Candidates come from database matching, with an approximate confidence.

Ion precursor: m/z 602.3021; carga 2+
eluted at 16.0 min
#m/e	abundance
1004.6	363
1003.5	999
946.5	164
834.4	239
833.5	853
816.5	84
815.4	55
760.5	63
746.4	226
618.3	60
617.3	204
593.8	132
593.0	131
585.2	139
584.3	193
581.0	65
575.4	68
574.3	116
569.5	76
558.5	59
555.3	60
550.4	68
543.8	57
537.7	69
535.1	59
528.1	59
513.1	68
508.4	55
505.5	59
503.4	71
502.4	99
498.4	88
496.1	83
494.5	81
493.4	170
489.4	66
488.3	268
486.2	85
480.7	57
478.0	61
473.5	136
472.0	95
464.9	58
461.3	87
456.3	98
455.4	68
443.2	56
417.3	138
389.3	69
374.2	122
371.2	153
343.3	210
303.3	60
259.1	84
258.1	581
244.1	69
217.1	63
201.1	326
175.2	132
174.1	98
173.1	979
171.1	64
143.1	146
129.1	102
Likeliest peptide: SIGLSEENAQR
Confidence: high, 99%
Runners-up: none
PTMs: none | Molecular formula: C48H82N16O20 | Precursor mass error: +0.4 ppm | Explained intensity: 65% | Bond coverage: 9 of 10 | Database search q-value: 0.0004 | Source protein: Histidine--tRNA ligase (hisS, B8I3F2) | Organism: Ruminiclostridium cellulolyticum | Measured neutral mass: 1202.590 Da | Residues whose order the peaks leave open: S1-I2
Explained peaks: 173.1 = a_2; 175.2 = y_1; 201.1 = b_2; 258.1 = b_3; 303.3 = y_2; 343.3 = a_4; 371.2 = b_4; 374.2 = y_3; 417.3 = y_7^2; 488.3 = y_4; 489.4 = y_4 M+1; 493.4 = y_9-H2O^2; 502.4 = y_9^2; 617.3 = y_5; 618.3 = y_5 M+1; 746.4 = y_6; 815.4 = y_7-H2O; 833.5 = y_7; 834.4 = y_7 M+1; 946.5 = y_8; 1003.5 = y_9; 1004.6 = y_9 M+1

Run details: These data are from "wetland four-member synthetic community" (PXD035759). Sample details: organism: Ruminiclostridium cellulolyticum + Desulfovibrio vulgaris + Methanospirillum hungatei + Methanosaeta concilii; strain: H10 + Hildenborough + JF-1 + GP6; material: cells (quad-culture cell pellet); medium: modified VM medium with 10 g/L cellulose. Digestion enzyme: trypsin. Spectra from LTQ Orbitrap Elite, fragmentation method HCD. MS2 resolution: low (0.5 m/z tolerance).